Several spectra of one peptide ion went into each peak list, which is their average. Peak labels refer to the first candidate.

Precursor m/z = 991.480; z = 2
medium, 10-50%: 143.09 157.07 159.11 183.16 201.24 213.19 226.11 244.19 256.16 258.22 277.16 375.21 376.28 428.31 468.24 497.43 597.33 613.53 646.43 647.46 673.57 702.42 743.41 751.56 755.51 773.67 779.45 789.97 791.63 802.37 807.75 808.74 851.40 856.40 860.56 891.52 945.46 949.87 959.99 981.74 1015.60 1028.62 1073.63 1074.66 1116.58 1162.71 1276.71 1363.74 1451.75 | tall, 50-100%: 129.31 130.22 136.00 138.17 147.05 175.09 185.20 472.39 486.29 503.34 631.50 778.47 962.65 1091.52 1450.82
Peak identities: y1+ at 147.05; y3+ at 375.21; y4+ at 503.34; y5+ at 631.50; y6+ at 778.47; y7+ at 891.52; y8+ at 962.65; y10+ at 1162.71; y11+ at 1276.71; y12+ at 1363.74; y13+ at 1450.82; b2+ at 185.20; b3+ at 256.16; b8-H2O+ at 802.37; b11+ or y9+ at 1091.52; y6+ iso1 at 779.45; y13+ iso1 at 1451.75
Peptide call: ALAM(ox)ESSNAEALFQQLDK
P(correct): 0.99
Other possibilities: none in contention
Mods: oxidation on M4
Elemental formula: C84H136N22O31S
Theoretical neutral mass: 1980.9463 Da
Intensity explained: 31%
Backbone bonds with an ion: 13 of 17
Residues the ladder does not order: A1-L2, M4-E5, A9-E10, L16-D17

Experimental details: Species: Zea mays. MS2 fragmentation method: HCD. Low-resolution MS/MS; allow 0.5 m/z on fragment masses.